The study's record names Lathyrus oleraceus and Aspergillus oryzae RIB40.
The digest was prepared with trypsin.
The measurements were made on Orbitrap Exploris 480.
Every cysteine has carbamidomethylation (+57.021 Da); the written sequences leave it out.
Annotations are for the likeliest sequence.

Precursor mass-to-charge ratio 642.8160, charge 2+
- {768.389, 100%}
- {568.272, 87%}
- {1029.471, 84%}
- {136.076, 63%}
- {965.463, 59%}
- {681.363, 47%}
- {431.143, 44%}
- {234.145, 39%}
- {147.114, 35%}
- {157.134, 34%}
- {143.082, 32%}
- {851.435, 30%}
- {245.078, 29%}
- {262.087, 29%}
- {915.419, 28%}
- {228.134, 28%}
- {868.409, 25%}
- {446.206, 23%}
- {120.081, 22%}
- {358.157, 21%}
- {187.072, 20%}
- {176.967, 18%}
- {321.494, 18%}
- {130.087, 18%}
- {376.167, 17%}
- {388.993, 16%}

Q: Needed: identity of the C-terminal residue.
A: Lysine, written K.

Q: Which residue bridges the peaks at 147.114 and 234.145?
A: Spacing 87.031 -> serine (S), residue mass 87.032.

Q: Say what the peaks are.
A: y1 147.114 | y2 234.145 | y6 568.272 | y7 681.363 | y8 768.389 | y9 915.419 | y10 1029.471 | b2 143.082 | y1-NH3 130.087 | internal IN 228.134 | internal NM(ox) 262.087 | internal AINM(ox) 446.206 | Y immonium 136.076

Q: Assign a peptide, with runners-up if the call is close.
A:
- AAINM(ox)SLGGGYSK | 0.99

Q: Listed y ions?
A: y1, y2, y6, y7, y8, y9 and y10.

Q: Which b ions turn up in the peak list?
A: b2.